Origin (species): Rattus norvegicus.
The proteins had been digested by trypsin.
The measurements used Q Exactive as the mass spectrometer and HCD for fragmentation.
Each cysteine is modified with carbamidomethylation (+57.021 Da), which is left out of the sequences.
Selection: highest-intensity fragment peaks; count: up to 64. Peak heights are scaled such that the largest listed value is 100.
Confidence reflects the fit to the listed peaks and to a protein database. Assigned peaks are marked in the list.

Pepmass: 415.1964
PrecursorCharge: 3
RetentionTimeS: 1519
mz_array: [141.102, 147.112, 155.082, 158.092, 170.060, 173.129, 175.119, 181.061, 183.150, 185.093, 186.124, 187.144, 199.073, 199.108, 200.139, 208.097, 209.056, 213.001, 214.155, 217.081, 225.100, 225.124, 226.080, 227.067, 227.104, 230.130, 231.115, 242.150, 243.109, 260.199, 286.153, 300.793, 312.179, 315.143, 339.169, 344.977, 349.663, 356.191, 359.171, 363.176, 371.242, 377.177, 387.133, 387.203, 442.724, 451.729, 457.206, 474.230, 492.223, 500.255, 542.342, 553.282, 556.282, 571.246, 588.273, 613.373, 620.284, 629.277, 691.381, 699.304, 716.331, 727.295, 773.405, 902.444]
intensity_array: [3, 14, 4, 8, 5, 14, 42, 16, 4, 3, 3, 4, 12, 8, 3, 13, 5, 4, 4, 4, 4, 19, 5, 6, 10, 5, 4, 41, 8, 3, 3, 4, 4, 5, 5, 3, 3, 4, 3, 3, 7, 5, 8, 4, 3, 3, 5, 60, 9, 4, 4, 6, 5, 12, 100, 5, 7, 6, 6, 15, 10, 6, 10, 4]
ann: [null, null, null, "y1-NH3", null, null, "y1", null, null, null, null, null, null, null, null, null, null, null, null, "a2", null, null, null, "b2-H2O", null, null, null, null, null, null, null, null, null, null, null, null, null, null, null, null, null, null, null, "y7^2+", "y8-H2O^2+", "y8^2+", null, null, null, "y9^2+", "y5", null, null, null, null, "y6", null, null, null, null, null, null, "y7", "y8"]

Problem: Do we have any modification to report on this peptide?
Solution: Nope.

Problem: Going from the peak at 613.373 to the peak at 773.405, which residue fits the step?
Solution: Subtraction gives 160.032, which matches the residue mass of cysteine (C) with carbamidomethylation (160.031).

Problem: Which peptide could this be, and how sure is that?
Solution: EDPECAKPAAR
How sure: 99%